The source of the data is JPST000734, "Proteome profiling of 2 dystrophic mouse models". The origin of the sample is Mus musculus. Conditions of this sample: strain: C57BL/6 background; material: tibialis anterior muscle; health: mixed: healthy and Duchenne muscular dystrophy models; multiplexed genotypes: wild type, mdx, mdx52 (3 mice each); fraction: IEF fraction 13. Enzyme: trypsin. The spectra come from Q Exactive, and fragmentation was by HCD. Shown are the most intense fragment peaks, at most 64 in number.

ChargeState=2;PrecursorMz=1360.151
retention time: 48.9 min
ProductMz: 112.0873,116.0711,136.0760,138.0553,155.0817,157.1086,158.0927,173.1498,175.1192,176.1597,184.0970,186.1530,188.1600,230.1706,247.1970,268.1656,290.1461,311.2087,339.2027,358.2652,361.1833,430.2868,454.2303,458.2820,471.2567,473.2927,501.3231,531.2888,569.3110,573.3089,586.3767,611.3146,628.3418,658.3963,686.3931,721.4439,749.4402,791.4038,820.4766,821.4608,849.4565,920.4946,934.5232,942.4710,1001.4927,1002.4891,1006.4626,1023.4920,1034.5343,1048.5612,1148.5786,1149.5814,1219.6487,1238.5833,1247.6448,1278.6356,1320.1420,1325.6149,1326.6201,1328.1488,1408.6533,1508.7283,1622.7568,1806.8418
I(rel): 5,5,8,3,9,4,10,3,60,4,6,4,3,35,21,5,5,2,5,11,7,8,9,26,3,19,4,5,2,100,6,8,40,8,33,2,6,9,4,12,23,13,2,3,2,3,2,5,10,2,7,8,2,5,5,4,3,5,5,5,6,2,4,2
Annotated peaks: {"y1 +R": 175.1192, "y2 +D": 290.1461, "y3 +A": 361.1833, "y5 +GI": 531.2888, "y6 +P": 628.3418, "y7 +Y": 791.4038, "y9 +TM": 1023.4920, "y12 +GGT": 1238.5833, "y13 +S": 1325.6149, "b1 +(tmt)-K(succ)": 458.2820, "b2 +D": 573.3089, "b3 +L": 686.3931, "b4 +Y": 849.4565, "b5 +A": 920.4946, "b6 +N": 1034.5343, "b7 +N": 1148.5786, "b8 +V": 1247.6448, "y1-H2O": 157.1086, "y1-NH3": 158.0927, "y6-NH3": 611.3146, "y9-NH3": 1006.4626, "y14-CH4SO": 1408.6533, "y18-CH4SO": 1806.8418, "a1": 430.2868, "a3": 658.3963, "a4": 821.4608, "a8": 1219.6487, "parent-CH4SO++": 1328.1488, "int. PG": 155.0817, "int. PGI": 268.1656, "int. PGIA": 339.2027, "int. PGIAD": 454.2303, "immonium R-NH3": 112.0873, "immonium Y": 136.0760, "intact tag": 230.1706, "b7 isotope": 1149.5814, "y13 isotope": 1326.6201}
Leading candidate: (tmt)-K(succ)DLYANNVM(ox)SGGTTMYPGIADR
Chance of being right: 90%
Next best: none found
Chemical formula: C113[13C]4H184N29[15N]O40S2; Explained intensity: 80%; Bonds covered: 17 of 21; Source protein: Actin, alpha skeletal muscle (Acta1, P68134); Protein's organism: Mus musculus; Measured neutral mass: 2718.287 Da